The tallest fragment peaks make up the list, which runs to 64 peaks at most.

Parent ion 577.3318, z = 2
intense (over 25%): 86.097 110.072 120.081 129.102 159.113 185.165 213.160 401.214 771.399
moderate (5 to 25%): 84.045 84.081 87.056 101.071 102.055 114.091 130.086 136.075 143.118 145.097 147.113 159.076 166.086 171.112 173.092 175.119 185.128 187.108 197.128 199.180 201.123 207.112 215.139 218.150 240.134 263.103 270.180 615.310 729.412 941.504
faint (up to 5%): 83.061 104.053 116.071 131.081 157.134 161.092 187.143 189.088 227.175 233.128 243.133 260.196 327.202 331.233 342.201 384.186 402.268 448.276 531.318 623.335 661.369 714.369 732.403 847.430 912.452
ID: LVGIGVVDPER - 99%
Explained intensity: 44% | Backbone bonds with an ion: 6 of 10 | Order taken from the database: L1-V2, G5-V6, V7-D8, P9-E10
Peak identities: imm L/I at 86.097, a2 at 185.165, y3 at 401.214, b2 at 213.160, y7 at 771.399, b3 at 270.180, y1 at 175.119, internal GI-CO at 143.118, y9 at 941.504, imm E-H2O at 84.045, y5 at 615.310, internal GI at 171.112, imm E at 102.055, y3-NH3 at 384.186, internal VGIG at 327.202

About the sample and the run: Enzyme: trypsin. Instrument of acquisition: Q Exactive.